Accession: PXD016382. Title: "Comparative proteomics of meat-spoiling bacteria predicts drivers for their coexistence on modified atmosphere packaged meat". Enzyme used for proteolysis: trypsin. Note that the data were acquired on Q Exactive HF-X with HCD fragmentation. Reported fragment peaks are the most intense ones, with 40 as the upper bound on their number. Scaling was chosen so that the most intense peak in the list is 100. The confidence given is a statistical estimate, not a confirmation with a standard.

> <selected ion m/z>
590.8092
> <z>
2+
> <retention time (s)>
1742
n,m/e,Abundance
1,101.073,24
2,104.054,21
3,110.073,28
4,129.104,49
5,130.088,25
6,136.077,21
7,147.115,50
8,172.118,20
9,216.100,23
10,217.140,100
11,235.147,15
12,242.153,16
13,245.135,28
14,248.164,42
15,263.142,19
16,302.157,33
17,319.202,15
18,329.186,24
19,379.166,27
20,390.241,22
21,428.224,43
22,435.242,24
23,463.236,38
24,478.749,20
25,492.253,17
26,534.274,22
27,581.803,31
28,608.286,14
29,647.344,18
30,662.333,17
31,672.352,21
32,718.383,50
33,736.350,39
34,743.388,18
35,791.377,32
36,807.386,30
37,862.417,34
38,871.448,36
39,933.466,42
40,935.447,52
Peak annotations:
- y7, 718.383
- y1, 147.115
- y1-H2O, 129.104
- y8^2, 428.224
- y2, 248.164
- b4, 463.236
- b8, 862.417
- b7, 791.377
- precursor-H2O^2, 581.803
- Imm-H, 110.073
- y1-NH3, 130.088
- Imm-Q, 101.073
- a4, 435.242
- b5, 534.274
- y4, 390.241
- y9^2, 478.749
- y6, 647.344
- b6, 662.333
- y3, 319.202
Suggested sequence: [Gln->pyro-Glu]-QLTHAQEAATK, probability 99%
Modified residues: cyclisation to pyroglutamate on the N-terminus; Calculated mass: 1179.5884 Da; Precursor error: +13.1 ppm; Matched intensity: 49%; Cleavages seen: 9 of 10; Measured neutral mass: 1179.604 Da